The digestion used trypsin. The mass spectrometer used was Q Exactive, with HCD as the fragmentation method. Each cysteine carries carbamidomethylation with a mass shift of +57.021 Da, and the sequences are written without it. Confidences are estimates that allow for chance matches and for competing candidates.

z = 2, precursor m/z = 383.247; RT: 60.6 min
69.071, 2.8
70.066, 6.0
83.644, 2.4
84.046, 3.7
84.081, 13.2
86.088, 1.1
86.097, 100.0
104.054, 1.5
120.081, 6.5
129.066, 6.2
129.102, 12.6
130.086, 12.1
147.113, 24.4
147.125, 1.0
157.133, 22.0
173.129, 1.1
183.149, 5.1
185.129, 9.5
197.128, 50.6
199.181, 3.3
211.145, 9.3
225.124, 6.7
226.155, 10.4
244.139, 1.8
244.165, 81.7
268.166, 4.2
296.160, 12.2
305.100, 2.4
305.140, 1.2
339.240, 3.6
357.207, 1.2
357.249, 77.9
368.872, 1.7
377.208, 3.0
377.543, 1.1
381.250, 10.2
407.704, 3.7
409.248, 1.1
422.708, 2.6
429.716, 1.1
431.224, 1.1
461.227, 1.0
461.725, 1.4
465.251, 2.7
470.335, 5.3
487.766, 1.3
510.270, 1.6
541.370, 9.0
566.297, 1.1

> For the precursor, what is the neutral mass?
Subtract 1.00728 from the m/z and multiply the result by 2: 764.479 Da.

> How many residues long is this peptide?
The peptide has 7 residues.

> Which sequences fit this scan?
[-17.0265]-QIAILPK (confidence 98%)

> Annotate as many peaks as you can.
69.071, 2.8 ?
70.066, 6.0 imm. P
83.644, 2.4 ?
84.046, 3.7 a1
84.081, 13.2 imm. K-NH3
86.088, 1.1 ?
86.097, 100.0 imm. L/I
104.054, 1.5 ?
120.081, 6.5 ?
129.066, 6.2 ?
129.102, 12.6 y1-H2O
130.086, 12.1 y1-NH3
147.113, 24.4 y1
147.125, 1.0 ?
157.133, 22.0 int(IA-CO)
173.129, 1.1 ?
183.149, 5.1 int(LP-CO)
185.129, 9.5 int(IA)
197.128, 50.6 a2
199.181, 3.3 ?
211.145, 9.3 int(LP)
225.124, 6.7 b2
226.155, 10.4 y2-H2O
244.139, 1.8 ?
244.165, 81.7 y2
268.166, 4.2 a3
296.160, 12.2 b3
305.100, 2.4 ?
305.140, 1.2 ?
339.240, 3.6 y3-H2O
357.207, 1.2 ?
357.249, 77.9 y3
368.872, 1.7 ?
377.208, 3.0 ?
377.543, 1.1 ?
381.250, 10.2 a4
407.704, 3.7 ?
409.248, 1.1 b4
422.708, 2.6 ?
429.716, 1.1 ?
431.224, 1.1 ?
461.227, 1.0 ?
461.725, 1.4 ?
465.251, 2.7 ?
470.335, 5.3 y4
487.766, 1.3 ?
510.270, 1.6 ?
541.370, 9.0 y5
566.297, 1.1 ?

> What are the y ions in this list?
y1, y2, y3, y4 and y5.

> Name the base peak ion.
The ion imm. L/I accounts for m/z 86.097: the immonium ion of leucine or isoleucine.

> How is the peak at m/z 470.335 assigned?
The ion y4 accounts for m/z 470.335: the last 4 residues (ILPK), charge 1+.